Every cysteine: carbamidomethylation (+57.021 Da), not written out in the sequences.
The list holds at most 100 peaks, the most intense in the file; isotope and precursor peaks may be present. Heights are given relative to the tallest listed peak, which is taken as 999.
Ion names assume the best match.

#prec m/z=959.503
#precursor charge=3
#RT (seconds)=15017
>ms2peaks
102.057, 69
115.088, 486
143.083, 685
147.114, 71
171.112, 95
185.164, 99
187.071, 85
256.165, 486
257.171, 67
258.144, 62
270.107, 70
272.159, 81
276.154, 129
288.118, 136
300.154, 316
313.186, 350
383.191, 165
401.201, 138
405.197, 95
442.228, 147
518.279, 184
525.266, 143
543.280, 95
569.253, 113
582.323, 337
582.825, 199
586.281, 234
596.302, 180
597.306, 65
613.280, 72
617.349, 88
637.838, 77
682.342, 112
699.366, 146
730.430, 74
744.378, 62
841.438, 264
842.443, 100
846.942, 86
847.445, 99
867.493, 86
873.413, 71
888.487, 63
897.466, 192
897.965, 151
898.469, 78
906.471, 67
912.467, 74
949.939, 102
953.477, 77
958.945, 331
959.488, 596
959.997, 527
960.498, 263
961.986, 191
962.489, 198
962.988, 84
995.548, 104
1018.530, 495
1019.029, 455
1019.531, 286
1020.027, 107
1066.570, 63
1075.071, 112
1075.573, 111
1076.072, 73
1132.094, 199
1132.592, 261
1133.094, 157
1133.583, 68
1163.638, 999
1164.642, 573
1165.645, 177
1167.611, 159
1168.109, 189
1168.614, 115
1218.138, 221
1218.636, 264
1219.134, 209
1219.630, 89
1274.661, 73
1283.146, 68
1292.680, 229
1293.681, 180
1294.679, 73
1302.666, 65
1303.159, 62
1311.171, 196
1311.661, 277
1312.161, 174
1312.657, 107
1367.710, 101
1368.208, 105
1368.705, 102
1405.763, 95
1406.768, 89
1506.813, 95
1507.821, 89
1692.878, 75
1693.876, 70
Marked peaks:
147.114 y1
276.154 y2
405.197 y3
518.279 y4
617.349 y5
730.430 y6
867.493 y7
995.548 y9
1163.638 y11
582.323 y11(2+)
1292.680 y12
1405.763 y13
1506.813 y14
1692.878 y16
846.942 y16(2+)
897.466 y17(2+)
961.986 y18(2+)
1018.530 y19(2+)
1075.071 y20(2+)
1132.094 y21(2+)
1167.611 y22(2+)
1218.138 y23(2+)
1311.171 y25(2+)
1367.710 y26(2+)
143.083 b1
256.165 b2
313.186 b3
442.228 b4
543.280 b5
841.438 b8
258.144 y2-H2O
1274.661 y12-H2O
637.838 y12-H2O(2+)
953.477 y18-NH3(2+)
525.266 b5-H2O
596.302 b6-H2O
115.088 a1
171.112 LG internal
187.071 GE internal
270.107 GET-H2O internal
288.118 GET internal
300.154 LGE internal
401.201 LGET internal
257.171 b2 M+1
582.825 y11(2+) M+1
597.306 b6-H2O M+1
842.443 b8 M+1
847.445 y16(2+) M+1
897.965 y17(2+) M+1
898.469 y17(2+) M+2
962.489 y18(2+) M+1
962.988 y18(2+) M+2
1019.029 y19(2+) M+1
1019.531 y19(2+) M+2
1020.027 y19(2+) M+3
1075.573 y20(2+) M+1
1076.072 y20(2+) M+2
1132.592 y21(2+) M+1
1133.094 y21(2+) M+2
1164.642 y11 M+1
1165.645 y11 M+2
1168.109 y22(2+) M+1
1168.614 y22(2+) M+2
1218.636 y23(2+) M+1
1219.134 y23(2+) M+2
1219.630 y23(2+) M+3
1293.681 y12 M+1
1294.679 y12 M+2
1368.208 y26(2+) M+1
1368.705 y26(2+) M+2
1406.768 y13 M+1
1507.821 y14 M+1
1693.876 y16 M+1
Assignment: (+43.01)-VLGETANILETGETLEPAGAHLVLEEK - almost certain
Mods: carbamylation on the N-terminus; Formula: C125H206N32O45; Theoretical neutral mass: 2875.4815 Da; Matched intensity: 76%; Protein match: A-kinase anchor protein 12 (AKAP12, Q02952); Precursor neutral mass: 2875.487 Da; Residues whose order the peaks leave open: G12-E13, P17-A18, G19-A20

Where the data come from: The biological material was derived from Homo sapiens. Experimental condition: material: primary fallopian tube epithelial cells. Enzymatic digestion was performed using trypsin. The data were collected using HCD fragmentation.